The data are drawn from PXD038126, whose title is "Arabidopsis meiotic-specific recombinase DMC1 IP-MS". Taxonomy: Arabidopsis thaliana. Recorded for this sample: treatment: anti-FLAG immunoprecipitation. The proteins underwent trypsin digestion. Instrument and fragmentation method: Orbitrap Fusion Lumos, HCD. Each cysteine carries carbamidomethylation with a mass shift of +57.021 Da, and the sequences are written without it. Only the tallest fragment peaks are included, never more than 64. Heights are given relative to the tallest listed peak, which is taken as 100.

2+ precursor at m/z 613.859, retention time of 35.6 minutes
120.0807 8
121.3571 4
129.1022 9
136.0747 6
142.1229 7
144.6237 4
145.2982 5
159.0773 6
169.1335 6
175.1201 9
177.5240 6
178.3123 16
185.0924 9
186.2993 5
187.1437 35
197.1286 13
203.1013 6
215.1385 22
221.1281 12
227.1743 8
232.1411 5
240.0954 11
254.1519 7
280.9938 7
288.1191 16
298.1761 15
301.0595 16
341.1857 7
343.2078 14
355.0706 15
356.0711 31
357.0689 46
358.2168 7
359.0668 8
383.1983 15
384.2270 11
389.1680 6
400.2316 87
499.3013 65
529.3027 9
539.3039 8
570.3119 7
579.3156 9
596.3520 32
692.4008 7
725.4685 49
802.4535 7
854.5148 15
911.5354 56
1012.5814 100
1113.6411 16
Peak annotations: 175.1201 is y1 +R; 343.2078 is y3 +PA; 400.2316 is y4 +G; 499.3013 is y5 +V; 725.4685 is y7 +LL; 854.5148 is y8 +E; 911.5354 is y9 +G; 1012.5814 is y10 +T; 1113.6411 is y11 +T; 215.1385 is b2 +LT; 197.1286 is b2-H2O; 298.1761 is b3-H2O; 187.1437 is a2; 159.0773 is TG internal; 185.0924 is TT-H2O internal; 203.1013 is TT internal; 227.1743 is LL internal; 254.1519 is VGP internal; 288.1191 is TGE internal; 389.1680 is TTGE internal
Peptide: LTTGELLVGPAR
P(correct): 0.99
Other possibilities: none found
PTMs: none
Elemental formula: C54H95N15O17
Calculated mass: 1225.7030 Da
Backbone bonds with an ion: 9 of 11